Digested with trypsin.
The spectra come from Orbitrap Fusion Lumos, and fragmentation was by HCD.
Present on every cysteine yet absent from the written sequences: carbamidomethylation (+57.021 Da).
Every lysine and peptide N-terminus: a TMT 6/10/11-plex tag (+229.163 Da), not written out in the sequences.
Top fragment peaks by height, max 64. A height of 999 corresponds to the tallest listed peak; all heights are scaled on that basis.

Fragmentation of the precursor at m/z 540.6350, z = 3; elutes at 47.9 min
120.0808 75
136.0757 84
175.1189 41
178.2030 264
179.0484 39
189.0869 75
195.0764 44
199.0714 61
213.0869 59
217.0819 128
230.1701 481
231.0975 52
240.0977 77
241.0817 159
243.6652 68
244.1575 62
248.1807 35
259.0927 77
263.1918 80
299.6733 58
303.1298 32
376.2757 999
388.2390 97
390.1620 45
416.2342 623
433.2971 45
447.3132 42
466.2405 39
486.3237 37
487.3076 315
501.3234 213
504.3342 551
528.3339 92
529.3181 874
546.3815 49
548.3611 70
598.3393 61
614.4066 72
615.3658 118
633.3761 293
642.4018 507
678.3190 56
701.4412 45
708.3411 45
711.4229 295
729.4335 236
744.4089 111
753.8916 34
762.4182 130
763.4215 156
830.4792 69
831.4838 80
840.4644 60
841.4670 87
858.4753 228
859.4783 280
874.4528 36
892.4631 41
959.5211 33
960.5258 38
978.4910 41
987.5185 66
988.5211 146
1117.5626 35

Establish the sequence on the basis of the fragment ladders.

Precursor m/z = 540.6350, charge = 3+, neutral mass = 1618.883 Da.

Reading from the C-terminal end, the y series starts at water plus a proton (19.018):
y1 376.2757: +357.2579 = K(+229.16)
y2 504.3342: +128.0585 = Q
y3 633.3761: +129.0419 = E
y4 762.4182: +129.0421 = E
y6 978.4910: +216.0728 = a gap, perhaps D + T, or E + S
From the last y ion to the intact peptide (MH+): 641.40 = a gap (residues unknown)

b fragments, read from the N-terminus, starting with one proton (1.007):
b 416.2342: +415.2269 = a gap, perhaps W, or A + D, or E + G, after taking off the terminal +229.16
b 529.3181: +113.0839 = L/I
b 642.4018: +113.0837 = L/I
b 729.4335: +87.0317 = S
b 858.4753: +129.0418 = E
b 987.5185: +129.0432 = E
Between the last b ion and the whole peptide (MH+ - H2O): 614.36 = a gap (residues unknown)

From these steps alone: {415.2269}LLSEEEQK. L = Leu or Ile.

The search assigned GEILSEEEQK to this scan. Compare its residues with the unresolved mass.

415.2269: (+229.16)-GE, 415.227 by calculation
Peptide mass: 1618.882 Da (calculated).

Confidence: 99%
Annotated peaks:
ion	m/z
y1	376.2757
b3	529.3181
b2	416.2342
y2	504.3342
b4	642.4018
whole tag	230.1701
y2-17	487.3076
b5-18	711.4229
y3	633.3761
b5	729.4335
b6	858.4753
a3	501.3234
int(EE-18)	241.0817
y4	762.4182
int(SE)	217.0819
y3-18	615.3658
y4-18	744.4089
a2	388.2390
int(EE)	259.0927
int(SE-28)	189.0869
a4	614.4066
a6	830.4792
b7	987.5185
y2-17(2+)	244.1575
int(SE-18)	199.0714
b6-18	840.4644
int(EE-28)	231.0975
a5	701.4412
y6	978.4910
a7 isotope	960.5258
y2-18	486.3237
a7	959.5211